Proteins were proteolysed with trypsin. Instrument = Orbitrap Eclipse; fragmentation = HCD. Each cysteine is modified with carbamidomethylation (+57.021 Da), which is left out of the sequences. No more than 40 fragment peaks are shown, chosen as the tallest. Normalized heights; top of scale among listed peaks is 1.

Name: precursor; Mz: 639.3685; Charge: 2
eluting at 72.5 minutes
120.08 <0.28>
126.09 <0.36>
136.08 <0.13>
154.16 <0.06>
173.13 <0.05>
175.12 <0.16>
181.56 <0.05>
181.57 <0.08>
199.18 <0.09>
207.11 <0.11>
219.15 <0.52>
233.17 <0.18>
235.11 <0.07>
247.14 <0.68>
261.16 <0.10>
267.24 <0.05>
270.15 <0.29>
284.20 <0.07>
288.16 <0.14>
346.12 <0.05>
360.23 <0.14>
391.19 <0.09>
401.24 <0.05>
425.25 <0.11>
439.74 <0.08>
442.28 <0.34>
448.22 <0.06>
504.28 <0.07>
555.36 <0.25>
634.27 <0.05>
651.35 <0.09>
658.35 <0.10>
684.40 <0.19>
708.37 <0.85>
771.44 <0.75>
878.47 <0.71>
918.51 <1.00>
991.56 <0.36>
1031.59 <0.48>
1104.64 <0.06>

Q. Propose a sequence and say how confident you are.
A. VFIFSELPK[+42.0106]R (99%)

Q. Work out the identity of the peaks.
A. 120.08 imm. F | 126.09 imm. K(ac)-NH3 | 175.12 y1 | 207.11 int FS-CO | 219.15 a2 | 233.17 int FI-CO | 235.11 int FS | 247.14 b2 | 261.16 int FI | 360.23 b3 | 425.25 y3-NH3 | 442.28 y3 | 555.36 y4 | 684.40 y5 | 771.44 y6 | 918.51 y7 | 1031.59 y8

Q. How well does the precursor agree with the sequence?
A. The computed m/z is 639.3663; the error is therefore +3.5 ppm.

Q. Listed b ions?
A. b2 and b3.

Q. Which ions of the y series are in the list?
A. y1, y3, y4, y5, y6, y7 and y8.